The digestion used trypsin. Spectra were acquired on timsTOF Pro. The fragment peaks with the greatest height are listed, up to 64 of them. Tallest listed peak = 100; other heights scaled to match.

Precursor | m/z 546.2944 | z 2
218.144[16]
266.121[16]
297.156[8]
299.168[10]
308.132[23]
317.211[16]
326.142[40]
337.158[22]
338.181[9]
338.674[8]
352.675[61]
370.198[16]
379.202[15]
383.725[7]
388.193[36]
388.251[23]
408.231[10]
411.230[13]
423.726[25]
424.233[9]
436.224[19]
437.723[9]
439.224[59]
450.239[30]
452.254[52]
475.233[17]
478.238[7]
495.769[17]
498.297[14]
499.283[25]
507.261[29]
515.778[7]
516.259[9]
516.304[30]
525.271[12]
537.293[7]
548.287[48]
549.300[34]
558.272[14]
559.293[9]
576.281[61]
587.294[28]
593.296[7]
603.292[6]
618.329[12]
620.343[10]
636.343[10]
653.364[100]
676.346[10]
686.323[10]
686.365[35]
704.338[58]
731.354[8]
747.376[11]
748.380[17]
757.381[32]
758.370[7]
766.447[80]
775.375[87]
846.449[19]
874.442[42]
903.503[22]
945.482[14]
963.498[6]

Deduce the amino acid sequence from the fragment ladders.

Taking the precursor at m/z 546.2944 with its charge of 2+, we get a neutral mass of 1090.574 Da.

y-ion ladder, read starting at the C-terminus, from H2O plus a proton (19.018):
y2 218.144: +199.126 = tentatively A + K, order unknown
y3 317.211: +99.067 = V
y4 388.251: +71.040 = A
y5 516.304: +128.053 = Q
y6 653.364: +137.060 = H
y7 766.447: +113.083 = L/I
y8 903.503: +137.056 = H
Taking the last y ion from MH+ leaves 188.08 = tentatively G + M, or S + T, order unknown

We read the b series from the N-terminus, starting from a proton (1.007):
b? 326.142: +325.135 = a gap that this step does not resolve
b? 439.224: +113.082 = L/I
b? 576.281: +137.057 = H
b? 704.338: +128.057 = Q
b? 775.375: +71.037 = A
b? 874.442: +99.067 = V
b? 945.482: +71.040 = A
What remains between the final b ion and the whole peptide (MH+, less water)? 128.09 = K

Combined: [188.08 Da]HLHQAVAK. These steps give only the mass of each gap. L stands for leucine or isoleucine, which have the same mass.

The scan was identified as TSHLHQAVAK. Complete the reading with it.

Gap 188.08 -> TS (188.080)
Whole peptide: calculated 1090.588 Da, measured 1090.574.

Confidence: 0.99
Fragment matches:
| m/z | ion |
|---|---|
| 218.144 | y2 |
| 266.121 | HQ internal |
| 299.168 | QAV internal |
| 308.132 | b3-H2O |
| 317.211 | y3 |
| 326.142 | b3 |
| 337.158 | HQA internal |
| 338.181 | SHL internal |
| 352.675 | b6++ |
| 379.202 | LHQ internal |
| 383.725 | y7++ |
| 388.193 | b7++ |
| 388.251 | y4 |
| 411.230 | a4 |
| 436.224 | HQAV internal |
| 437.723 | b8++ |
| 439.224 | b4 |
| 450.239 | LHQA internal |
| 452.254 | y8++ |
| 475.233 | SHLH internal |
| 495.769 | y9++ |
| 499.283 | y5-NH3 |
| 516.259 | HLHQ internal |
| 516.304 | y5 |
| 537.293 | parent-H2O++ |
| 548.287 | a5 |
| 558.272 | b5-H2O |
| 576.281 | b5 |
| 636.343 | y6-NH3 |
| 653.364 | y6 |
| 676.346 | a6 |
| 686.323 | b6-H2O |
| 704.338 | b6 |
| 747.376 | a7 |
| 766.447 | y7 |
| 775.375 | b7 |
| 846.449 | a8 |
| 874.442 | b8 |
| 903.503 | y8 |
| 945.482 | b9 |